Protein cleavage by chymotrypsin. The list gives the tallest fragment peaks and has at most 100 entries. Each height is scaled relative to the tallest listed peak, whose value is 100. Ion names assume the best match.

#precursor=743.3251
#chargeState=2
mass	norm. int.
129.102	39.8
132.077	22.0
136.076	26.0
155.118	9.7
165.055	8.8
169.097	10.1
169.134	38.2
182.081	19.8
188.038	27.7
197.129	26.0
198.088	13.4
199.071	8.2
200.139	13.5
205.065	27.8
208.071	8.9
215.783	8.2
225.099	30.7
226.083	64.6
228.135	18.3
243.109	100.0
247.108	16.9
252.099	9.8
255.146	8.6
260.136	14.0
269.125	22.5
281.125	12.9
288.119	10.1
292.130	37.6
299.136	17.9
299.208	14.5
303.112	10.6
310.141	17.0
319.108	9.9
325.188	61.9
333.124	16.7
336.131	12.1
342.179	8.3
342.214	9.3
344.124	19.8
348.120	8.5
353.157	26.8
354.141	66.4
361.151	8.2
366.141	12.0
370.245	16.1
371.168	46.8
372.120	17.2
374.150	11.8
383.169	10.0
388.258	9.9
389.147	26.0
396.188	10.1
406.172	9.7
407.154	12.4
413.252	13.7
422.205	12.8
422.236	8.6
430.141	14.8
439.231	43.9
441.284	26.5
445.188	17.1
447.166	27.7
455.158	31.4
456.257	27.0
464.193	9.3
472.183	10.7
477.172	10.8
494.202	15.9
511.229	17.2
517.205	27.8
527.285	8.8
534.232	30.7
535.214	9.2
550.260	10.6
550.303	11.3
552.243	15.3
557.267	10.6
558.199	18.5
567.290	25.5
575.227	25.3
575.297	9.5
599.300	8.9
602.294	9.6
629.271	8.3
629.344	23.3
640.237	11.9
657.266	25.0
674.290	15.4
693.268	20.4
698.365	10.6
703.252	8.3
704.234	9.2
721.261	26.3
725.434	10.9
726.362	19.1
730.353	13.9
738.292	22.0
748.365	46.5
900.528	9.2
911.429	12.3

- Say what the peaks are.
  [(182.081, "y1"), (310.141, "y2"), (552.243, "y4"), (748.365, "y6"), (911.429, "y7"), (205.065, "b2"), (333.124, "b3"), (447.166, "b4"), (575.227, "b5"), (738.292, "b6"), (292.130, "y2-H2O"), (406.172, "y3-H2O"), (407.154, "y3-NH3"), (534.232, "y4-H2O"), (535.214, "y4-NH3"), (269.125, "b3-CH4SO"), (383.169, "b4-CH4SO"), (430.141, "b4-NH3"), (511.229, "b5-CH4SO"), (558.199, "b5-NH3"), (674.290, "b6-CH4SO"), (721.261, "b6-NH3"), (136.076, "imm(Y)")]

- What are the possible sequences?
  GM[+15.9949]QNQYPVQNQY
Probability correct: 99%

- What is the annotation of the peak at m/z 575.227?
  Peak m/z 575.227 -> b5: the first 5 residues (GMQNQ), charge 1+.